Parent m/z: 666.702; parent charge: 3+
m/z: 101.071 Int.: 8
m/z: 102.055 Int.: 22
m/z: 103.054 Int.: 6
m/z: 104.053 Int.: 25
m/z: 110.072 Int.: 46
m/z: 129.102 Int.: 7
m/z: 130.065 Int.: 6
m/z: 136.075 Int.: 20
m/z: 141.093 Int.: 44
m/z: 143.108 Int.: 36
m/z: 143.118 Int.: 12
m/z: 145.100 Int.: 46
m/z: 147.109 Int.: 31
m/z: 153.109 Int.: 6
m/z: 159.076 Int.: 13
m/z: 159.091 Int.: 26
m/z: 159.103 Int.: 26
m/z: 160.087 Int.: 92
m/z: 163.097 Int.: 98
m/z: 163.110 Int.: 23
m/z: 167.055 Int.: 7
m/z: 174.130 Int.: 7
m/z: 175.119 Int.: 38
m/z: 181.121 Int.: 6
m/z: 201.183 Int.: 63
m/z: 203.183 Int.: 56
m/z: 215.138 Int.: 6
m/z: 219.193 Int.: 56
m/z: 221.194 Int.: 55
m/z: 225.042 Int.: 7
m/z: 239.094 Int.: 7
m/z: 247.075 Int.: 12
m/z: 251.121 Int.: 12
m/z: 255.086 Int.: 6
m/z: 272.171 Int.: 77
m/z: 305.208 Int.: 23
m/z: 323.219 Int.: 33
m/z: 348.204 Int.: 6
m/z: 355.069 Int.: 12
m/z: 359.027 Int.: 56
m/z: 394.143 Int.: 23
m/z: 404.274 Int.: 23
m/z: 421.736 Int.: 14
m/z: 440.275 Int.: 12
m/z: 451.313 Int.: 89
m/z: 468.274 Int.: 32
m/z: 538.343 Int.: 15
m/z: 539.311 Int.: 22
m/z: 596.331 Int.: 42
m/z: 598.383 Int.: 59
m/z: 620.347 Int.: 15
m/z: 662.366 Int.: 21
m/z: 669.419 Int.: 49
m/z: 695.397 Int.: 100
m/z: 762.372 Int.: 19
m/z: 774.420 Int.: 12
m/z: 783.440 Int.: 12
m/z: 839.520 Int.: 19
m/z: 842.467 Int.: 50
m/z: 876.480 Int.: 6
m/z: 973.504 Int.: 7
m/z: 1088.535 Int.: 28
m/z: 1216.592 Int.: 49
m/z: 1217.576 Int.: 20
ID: [iTRAQ8plex]-YAGVFMDAGLAFK[iTRAQ8plex]
Est. probability: 99%
Alternatives: nothing close
Monoisotopic mass: 1997.0906 Da; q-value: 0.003; Peptide ends: one end was not made by the enzyme; Stretches of unproven order: none
Annotation: y1 = 451.313, y2 = 598.383, y3 = 669.419, y5 = 839.520, b1 = 468.274, b2 = 539.311, b3 = 596.331, b4 = 695.397, b5 = 842.467, b6 = 973.504, b7 = 1088.535, b9 = 1216.592, a1 = 440.275, internal FMD = 394.143, M immonium = 104.053, Y immonium = 136.075

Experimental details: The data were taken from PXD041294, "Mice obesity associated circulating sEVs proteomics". Sample conditions: organism: Mus musculus; strain: C57BL/6; material: circulating small extracellular vesicles from blood; extract: ultracentrifugation-purified small extracellular vesicles, tryptic peptides; diet: control diet and high fat diet samples mixed (iTRAQ). The peptides result from digestion with trypsin. Instrument: Q Exactive.